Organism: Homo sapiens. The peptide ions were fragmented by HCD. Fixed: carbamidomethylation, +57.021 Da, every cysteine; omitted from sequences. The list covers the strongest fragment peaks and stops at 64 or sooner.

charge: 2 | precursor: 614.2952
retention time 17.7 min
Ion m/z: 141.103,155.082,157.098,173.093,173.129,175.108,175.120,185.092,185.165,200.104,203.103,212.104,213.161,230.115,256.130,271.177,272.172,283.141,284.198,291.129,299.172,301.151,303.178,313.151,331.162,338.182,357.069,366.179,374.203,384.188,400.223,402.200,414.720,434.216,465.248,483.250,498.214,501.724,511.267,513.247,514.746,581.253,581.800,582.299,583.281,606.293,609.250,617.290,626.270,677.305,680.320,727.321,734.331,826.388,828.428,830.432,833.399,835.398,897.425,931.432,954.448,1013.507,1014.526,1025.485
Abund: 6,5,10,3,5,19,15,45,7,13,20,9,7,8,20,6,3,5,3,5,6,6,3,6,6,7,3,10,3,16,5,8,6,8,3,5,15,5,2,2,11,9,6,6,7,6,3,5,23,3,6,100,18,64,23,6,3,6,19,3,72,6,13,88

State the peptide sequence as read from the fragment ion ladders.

Since the precursor at m/z 614.2952 has charge 2+, its neutral mass is 1226.576 Da.

Series: y; read from: C-terminus; start: water plus a proton (19.018):
y1 175.120: +156.102 = R
y2 338.182: +163.062 = Y
y3 498.214: +160.032 = C(+57.02)
y4 626.270: +128.056 = Q
y5 727.321: +101.051 = T
y6 826.388: +99.067 = V
y7 897.425: +71.037 = A
y8 954.448: +57.023 = G
y9 1025.485: +71.037 = A
The gap from the last y ion to the whole peptide (MH+) is 202.10, which corresponds to maybe T + T

b series, reading in from the N-terminus, initial value a proton (1.007):
b2 203.103: +202.096 = possibly A + M, or T + T (order not shown)
b 331.162: +128.059 = possibly Q, or A + G (order not shown)
b 402.200: +71.038 = A

Combined: [gap 202.096]AGAVTQCYR. These steps give only the mass of each gap.

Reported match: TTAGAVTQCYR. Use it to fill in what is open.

202.096 = TT (calculated 202.095)
Calculated mass 1226.571 Da; observed 1226.576 Da.

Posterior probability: 99%
Ion assignments: 727.32 is y5+ | 1025.49 is y9+ | 954.45 is y8+ | 826.39 is y6+ | 185.09 is b2-H2O+ | 626.27 is y4+ | 203.10 is b2+ | 256.13 is b3-H2O+ | 897.43 is y7+ | 175.11 is a2+ | 384.19 is b5-H2O+ | 498.21 is y3+ | 175.12 is y1+ | 200.10 is internal-AGA | 212.10 is internal-TQ-H2O | 402.20 is b5+ | 230.12 is internal-TQ | 338.18 is y2+ | 301.15 is internal-TAGA | 313.15 is b4-H2O+ | 331.16 is b4+ | 299.17 is internal-AGAV | 400.22 is internal-AVTQ | 155.08 is internal-TA-H2O | 374.20 is a5+ | 609.25 is y4-NH3+ | 173.09 is internal-TA | 513.25 is y9++